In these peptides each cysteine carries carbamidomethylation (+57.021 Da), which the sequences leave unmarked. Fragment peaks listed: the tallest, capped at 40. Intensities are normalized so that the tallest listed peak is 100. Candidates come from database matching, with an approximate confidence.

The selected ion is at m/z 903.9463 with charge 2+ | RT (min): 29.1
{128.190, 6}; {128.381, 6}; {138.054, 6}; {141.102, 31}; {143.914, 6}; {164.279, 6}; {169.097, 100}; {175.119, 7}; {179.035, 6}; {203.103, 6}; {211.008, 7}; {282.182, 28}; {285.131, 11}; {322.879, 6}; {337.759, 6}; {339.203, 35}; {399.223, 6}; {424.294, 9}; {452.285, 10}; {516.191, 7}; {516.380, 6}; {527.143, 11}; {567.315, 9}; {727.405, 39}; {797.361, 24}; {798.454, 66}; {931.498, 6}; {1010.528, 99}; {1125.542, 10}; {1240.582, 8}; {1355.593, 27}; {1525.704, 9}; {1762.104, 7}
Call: PALGLDDDPDAPAAQ(+0.98)LAR - secure
Mods: deamidation on Q15
Formula: C77H123N21O29
Error: -0.8 ppm
Share of listed intensity explained: 83%
Cleavages seen: 10 of 17
Protein match: ProSAAS (PCSK1N, Q9UHG2)
Residues: 121-138
Neutral mass: 1805.878 Da
Order not shown by the fragments: P1-A2, P9-D10, P12-A17
Annotation:
  141.102 a2
  169.097 b2
  175.119 y1
  282.182 b3
  339.203 b4
  399.223 internal-LGLD
  424.294 a5
  452.285 b5
  567.315 b6
  727.405 y7
  797.361 b8
  798.454 y8
  1010.528 y10
  1125.542 y11
  1240.582 y12
  1355.593 y13
  1525.704 y15

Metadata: Material from Homo sapiens was analysed. Recorded for this sample: run type: fraction series; material: post-mortem brain tissue; clinical group: dementia; fraction: ERLIC fraction 24. How were the ions fragmented? By HCD.